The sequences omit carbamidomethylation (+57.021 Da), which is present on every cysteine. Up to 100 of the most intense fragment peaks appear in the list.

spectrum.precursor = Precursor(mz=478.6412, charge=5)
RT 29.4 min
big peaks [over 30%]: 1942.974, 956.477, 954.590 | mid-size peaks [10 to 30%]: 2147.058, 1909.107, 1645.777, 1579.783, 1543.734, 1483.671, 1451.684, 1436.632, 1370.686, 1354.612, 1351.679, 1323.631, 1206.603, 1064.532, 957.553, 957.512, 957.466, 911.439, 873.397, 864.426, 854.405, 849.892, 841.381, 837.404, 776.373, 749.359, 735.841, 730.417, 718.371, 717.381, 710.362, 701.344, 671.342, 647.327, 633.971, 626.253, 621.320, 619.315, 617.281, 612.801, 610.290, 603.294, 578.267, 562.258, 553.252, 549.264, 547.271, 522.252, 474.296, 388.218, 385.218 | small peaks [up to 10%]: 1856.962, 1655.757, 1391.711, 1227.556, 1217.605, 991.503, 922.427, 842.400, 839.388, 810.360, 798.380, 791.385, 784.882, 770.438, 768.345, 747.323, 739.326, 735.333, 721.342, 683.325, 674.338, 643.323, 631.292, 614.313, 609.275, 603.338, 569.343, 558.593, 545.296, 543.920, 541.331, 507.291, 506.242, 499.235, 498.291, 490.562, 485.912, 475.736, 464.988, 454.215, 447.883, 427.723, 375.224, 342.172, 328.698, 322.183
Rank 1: ELGFSKEEVEHLHHNEVEVK [very high, 99%]
Molecular formula: C105H161N29O35 | Monoisotopic mass: 2388.1710 Da | Explained intensity: 17% | Bond coverage: 13 of 19 | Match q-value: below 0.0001 | Species: Chryseobacterium nematophagum | Neutral mass: 2388.170 Da
Fragment annotation:
375.224	y(3)
427.723	y(7)++
474.296	y(4)
603.338	y(5)
619.315	y(15)+++
621.320	y(10)++
717.381	y(6)
791.385	b(7)
837.404	y(7)-NH3
864.426	y(14)++
991.503	y(8)
1370.686	y(11)
1942.974	y(16)
2147.058	y(18)

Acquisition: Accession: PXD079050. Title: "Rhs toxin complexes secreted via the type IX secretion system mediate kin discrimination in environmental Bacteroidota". Source species: Chryseobacterium nematophagum. Recorded for this sample: material: culture supernatant (secreted proteins); time: overnight culture; extract: TCA precipitation. For digestion, trypsin was used. MS instrument: timsTOF HT.